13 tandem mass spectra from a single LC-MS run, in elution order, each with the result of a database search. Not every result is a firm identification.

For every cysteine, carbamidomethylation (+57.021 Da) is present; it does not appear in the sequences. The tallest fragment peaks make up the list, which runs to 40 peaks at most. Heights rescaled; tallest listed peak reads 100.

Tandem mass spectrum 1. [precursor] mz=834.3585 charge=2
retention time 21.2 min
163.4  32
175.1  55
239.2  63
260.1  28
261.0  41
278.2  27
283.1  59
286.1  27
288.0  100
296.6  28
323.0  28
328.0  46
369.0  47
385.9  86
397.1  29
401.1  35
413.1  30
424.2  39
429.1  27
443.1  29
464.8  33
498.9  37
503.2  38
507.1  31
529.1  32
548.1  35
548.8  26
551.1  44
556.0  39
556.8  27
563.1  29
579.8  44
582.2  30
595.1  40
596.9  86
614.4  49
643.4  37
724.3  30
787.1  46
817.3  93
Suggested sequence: no confident match

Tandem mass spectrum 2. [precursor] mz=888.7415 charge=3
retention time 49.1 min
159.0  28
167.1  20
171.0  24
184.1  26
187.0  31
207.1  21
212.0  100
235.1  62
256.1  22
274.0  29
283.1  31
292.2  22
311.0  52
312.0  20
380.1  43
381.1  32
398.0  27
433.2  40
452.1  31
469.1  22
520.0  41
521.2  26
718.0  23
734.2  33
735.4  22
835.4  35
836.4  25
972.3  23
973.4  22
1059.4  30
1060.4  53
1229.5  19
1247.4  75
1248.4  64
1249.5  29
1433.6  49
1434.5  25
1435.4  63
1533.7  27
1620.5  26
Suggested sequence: unknown

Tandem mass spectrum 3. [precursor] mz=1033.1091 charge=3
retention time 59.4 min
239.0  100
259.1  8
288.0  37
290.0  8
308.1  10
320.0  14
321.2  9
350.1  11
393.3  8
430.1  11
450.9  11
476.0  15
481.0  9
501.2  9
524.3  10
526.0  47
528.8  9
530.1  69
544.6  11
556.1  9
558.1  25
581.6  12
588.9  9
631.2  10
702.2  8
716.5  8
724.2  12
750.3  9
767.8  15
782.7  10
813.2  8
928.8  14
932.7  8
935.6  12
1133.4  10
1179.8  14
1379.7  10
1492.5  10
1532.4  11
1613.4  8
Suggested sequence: no peptide assigned

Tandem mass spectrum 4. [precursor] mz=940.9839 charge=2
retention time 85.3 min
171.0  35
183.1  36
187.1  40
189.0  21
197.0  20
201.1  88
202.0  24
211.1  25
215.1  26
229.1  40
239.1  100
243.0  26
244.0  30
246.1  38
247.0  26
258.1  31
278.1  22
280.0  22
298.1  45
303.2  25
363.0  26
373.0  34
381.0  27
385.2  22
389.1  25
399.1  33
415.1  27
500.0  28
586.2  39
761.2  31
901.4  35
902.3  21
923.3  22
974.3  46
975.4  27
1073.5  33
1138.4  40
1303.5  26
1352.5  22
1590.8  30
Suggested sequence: EVSTLTLYNVNEELEK - high, 85%
Labelled peaks:
- a2, 201.1
- b2-H2O, 211.1
- b2, 229.1
- y2-H2O, 258.1
- b3-H2O, 298.1
- y3 or a4, 389.1
- b4-H2O, 399.1
- y4-H2O, 500.0
- y6, 761.2
- y8, 974.3
- y8 isotope, 975.4

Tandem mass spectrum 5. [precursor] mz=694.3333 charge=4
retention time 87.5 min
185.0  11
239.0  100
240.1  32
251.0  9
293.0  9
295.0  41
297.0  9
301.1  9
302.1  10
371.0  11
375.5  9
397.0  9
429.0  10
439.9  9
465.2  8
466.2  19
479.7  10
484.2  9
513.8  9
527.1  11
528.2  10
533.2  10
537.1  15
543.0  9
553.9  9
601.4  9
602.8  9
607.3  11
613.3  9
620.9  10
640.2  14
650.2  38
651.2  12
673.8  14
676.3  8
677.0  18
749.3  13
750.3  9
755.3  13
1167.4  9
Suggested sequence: RQEIIDSM(ox)GENNGFTSMVVLCTTR - low, 55%; RQEIIDSMGENNGFTSM(ox)VVLCTTR - very low, 35%
The fragments leave the site open.
Labelled peaks under the best match:
- b3-NH3, 397.0
- b4, 527.1
- y4, 537.1
- b5, 640.2
- y5, 650.2
- y5 isotope, 651.2
- y6, 749.3
- b6, 755.3
- y10, 1167.4

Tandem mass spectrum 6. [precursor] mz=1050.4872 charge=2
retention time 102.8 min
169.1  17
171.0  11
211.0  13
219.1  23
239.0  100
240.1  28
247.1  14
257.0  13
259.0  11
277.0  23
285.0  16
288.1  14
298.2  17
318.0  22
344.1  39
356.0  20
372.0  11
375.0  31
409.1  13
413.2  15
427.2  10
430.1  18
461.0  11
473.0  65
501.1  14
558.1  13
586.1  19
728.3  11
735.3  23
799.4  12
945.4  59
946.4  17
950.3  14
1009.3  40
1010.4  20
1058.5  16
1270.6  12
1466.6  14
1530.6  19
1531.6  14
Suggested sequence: DMAGMPVM(ox)ELPLSFM(ox)EAAK - moderate, 75%; DMAGM(ox)PVMELPLSFM(ox)EAAK - very low, 15%
The fragments leave the site open.
Labelled peaks under the best match:
- a2, 219.1
- b2, 247.1
- b3, 318.0
- b4, 375.0
- y7, 799.4
- a9, 950.3
- y9, 1009.3
- y9 isotope, 1010.4

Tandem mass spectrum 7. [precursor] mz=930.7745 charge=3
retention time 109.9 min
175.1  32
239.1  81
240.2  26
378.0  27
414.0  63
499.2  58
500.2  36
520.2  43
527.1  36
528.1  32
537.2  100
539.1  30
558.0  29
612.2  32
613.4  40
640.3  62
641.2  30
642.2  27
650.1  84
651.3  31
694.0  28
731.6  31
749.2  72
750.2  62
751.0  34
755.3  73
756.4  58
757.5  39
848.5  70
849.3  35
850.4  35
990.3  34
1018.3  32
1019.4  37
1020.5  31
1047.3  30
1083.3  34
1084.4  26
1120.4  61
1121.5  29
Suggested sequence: RQEIIDSM(ox)GENNGFTSM(ox)VVLCTTR - high, 90%
Labelled peaks:
- y1, 175.1
- b6^2, 378.0
- b3, 414.0
- b4, 527.1
- y4, 537.2
- b5, 640.3
- b5 isotope, 641.2
- y5, 650.1
- y5 isotope, 651.3
- y12^2 or b12-NH3^2, 694.0
- y6, 749.2
- b6, 755.3
- y7, 848.5
- y7 isotope, 849.3
- y18^2, 1018.3

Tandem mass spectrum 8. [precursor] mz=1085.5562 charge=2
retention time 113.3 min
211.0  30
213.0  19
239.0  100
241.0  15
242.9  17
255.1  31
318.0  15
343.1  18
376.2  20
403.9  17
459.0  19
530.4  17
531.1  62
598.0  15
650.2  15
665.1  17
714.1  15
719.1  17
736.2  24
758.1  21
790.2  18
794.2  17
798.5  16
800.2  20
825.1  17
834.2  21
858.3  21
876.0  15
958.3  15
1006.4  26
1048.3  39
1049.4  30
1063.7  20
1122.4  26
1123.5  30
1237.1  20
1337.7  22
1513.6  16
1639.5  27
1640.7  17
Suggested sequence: ARMGDFGVVDYTSLMALAPR - high, 90%
Labelled peaks:
- b2-NH3, 211.0
- y2-NH3 or y5-H2O^2, 255.1
- y3, 343.1
- b5, 531.1
- a6, 650.2
- b8, 834.2
- y8, 858.3
- b10, 1048.3
- b10 isotope, 1049.4
- y10, 1122.4
- y15, 1639.5
- y15 isotope, 1640.7

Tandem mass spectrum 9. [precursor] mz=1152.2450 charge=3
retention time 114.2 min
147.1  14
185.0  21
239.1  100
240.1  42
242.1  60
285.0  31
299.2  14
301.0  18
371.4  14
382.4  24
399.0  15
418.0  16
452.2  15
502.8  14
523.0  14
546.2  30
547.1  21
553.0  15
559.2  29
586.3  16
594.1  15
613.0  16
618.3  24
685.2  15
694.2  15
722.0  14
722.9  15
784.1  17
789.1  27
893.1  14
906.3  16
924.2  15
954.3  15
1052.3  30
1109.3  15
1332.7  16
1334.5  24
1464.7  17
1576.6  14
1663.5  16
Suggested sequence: AIGALNLNSSEQGTASYNSLEGQTNLQFHYVK - low, 60%
Labelled peaks:
- y1, 147.1
- b2, 185.0
- b3, 242.1
- a4, 285.0
- y4, 546.2
- y13^2, 789.1
- b21-H2O^2 or b11-H2O, 1052.3
- y11, 1334.5
- y13, 1576.6
- y14, 1663.5

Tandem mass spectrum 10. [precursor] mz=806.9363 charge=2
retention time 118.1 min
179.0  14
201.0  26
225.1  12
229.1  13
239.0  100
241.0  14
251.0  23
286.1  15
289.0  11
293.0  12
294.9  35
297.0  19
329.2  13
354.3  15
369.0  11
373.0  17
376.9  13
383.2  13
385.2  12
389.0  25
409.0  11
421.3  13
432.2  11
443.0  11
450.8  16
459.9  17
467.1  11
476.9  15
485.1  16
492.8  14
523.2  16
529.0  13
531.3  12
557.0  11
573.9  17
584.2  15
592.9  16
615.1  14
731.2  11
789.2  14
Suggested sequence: DIGADLIEAALAANQK - moderate, 70%
Labelled peaks:
- a2, 201.0
- b2, 229.1
- b3, 286.1
- y3, 389.0
- y4-NH3, 443.0
- y4, 459.9
- a6, 557.0

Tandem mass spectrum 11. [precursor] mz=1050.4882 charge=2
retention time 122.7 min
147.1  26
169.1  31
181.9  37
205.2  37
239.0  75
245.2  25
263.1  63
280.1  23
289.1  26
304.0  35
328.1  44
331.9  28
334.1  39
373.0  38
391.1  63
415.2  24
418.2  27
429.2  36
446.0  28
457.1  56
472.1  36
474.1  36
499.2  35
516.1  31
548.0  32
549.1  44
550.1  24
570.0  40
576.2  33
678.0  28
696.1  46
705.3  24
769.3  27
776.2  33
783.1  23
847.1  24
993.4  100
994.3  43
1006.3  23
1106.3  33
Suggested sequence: DM(ox)AGMPVM(ox)ELPLSFMEAAK - moderate, 75%; DM(ox)AGM(ox)PVMELPLSFMEAAK - very low, 20%
The fragments leave the site open.
Labelled peaks under the best match:
- y1, 147.1
- b2-H2O, 245.2
- b2, 263.1
- y3, 289.1
- b3, 334.1
- b4-H2O, 373.0
- b4, 391.1
- y4, 418.2
- y5, 549.1
- y6, 696.1
- y7, 783.1
- y9, 993.4
- y10, 1106.3

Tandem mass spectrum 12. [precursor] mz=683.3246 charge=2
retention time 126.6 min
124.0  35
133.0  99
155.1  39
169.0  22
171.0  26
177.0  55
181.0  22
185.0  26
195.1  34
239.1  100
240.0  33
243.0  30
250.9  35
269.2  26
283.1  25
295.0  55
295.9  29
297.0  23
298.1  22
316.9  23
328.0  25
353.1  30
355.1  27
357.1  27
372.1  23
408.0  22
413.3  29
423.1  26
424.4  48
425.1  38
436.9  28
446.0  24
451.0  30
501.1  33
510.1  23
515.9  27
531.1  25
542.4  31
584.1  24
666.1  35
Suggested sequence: none found

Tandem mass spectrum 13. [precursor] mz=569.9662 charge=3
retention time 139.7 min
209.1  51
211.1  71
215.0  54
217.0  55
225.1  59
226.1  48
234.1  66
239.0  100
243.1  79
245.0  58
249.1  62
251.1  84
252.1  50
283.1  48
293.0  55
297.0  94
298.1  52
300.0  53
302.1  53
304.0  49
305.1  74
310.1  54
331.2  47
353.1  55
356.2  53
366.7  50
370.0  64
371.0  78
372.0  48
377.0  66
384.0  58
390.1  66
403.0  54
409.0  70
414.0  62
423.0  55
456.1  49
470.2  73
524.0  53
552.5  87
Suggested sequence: no reliable match

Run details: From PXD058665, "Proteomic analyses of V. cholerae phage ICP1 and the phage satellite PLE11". Species listed for the study: Vibrio cholerae O1 biovar El Tor str. N16961 and Vibrio phage ICP1_2006_E. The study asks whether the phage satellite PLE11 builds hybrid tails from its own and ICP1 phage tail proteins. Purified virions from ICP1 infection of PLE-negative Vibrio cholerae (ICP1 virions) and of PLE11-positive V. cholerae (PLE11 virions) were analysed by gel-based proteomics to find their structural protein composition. Recorded for this sample: strain: ICP1_2006_Dha_E deltaCRISPR deltacas2-3; material: purified ICP1 virions; genotype: PLE-negative host; treatment: infection with ICP1_2006_Dha_E deltaCRISPR deltacas2-3 at MOI 2.5. Digest: trypsin. Fragmentation was carried out by HCD, with Orbitrap Fusion Lumos as the instrument. Fragments were measured at unit resolution, so match them within 0.5 m/z.